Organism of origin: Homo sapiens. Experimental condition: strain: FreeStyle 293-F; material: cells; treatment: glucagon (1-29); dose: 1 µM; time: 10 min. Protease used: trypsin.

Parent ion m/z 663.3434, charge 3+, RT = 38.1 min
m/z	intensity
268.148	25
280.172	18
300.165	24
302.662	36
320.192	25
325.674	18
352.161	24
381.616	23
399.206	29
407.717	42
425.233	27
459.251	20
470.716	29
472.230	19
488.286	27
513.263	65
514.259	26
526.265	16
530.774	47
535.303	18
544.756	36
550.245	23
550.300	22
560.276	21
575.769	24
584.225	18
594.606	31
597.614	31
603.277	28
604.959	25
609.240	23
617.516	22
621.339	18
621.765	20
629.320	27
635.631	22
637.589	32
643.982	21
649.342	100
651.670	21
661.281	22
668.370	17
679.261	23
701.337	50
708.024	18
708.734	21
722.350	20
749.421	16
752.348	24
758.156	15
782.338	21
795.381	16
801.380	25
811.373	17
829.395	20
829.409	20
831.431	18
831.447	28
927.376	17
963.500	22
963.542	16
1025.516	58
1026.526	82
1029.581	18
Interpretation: (+57.02)-HLQVNVTNPVQC(+57.02)SLHGK
How sure: 20%
Not ruled out: H(+57.02)LQVNVTNPVQC(+57.02)SLHGK 15%
The site of the modification is ambiguous.
Observed mass: 1987.008 Da
Marked peaks under the best match: 280.172 is a2, 425.233 is b7^2+, 513.263 is y9^2+, 530.774 is b9^2+, 535.303 is b4, 649.342 is b5, 701.337 is y6, 829.395 is y7, 831.447 is b7-18, 963.500 is b8, 1025.516 is y9